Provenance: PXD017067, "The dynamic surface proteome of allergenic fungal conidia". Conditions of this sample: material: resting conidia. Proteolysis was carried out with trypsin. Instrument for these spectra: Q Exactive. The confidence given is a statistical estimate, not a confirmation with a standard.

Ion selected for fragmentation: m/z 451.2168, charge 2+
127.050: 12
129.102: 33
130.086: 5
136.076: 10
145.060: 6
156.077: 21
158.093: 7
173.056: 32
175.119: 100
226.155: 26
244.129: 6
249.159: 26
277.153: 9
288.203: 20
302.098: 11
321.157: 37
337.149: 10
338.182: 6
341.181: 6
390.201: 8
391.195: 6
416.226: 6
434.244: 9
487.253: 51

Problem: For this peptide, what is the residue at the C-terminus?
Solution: Glutamine, i.e. Q.

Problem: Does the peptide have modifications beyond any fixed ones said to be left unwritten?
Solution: No, nothing to report.

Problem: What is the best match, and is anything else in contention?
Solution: GDELPKDQ [0.95]

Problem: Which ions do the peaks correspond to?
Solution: a2 (145.060), b2 (173.056), y4(2+) (244.129), b3 (302.098), internal-PKD (341.181), y3 (390.201), y4 (487.253)

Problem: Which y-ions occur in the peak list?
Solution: y3 and y4.

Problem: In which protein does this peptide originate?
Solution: Allergen Asp f 4 (AFUA_2G03830, O60024, Aspergillus fumigatus), residues 221 to 228.

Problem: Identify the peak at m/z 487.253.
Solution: At m/z 487.253 the ion is y4, which denotes the last 4 residues (PKDQ), charge 1+.

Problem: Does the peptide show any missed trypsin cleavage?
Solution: The number of missed sites is 1: after K6.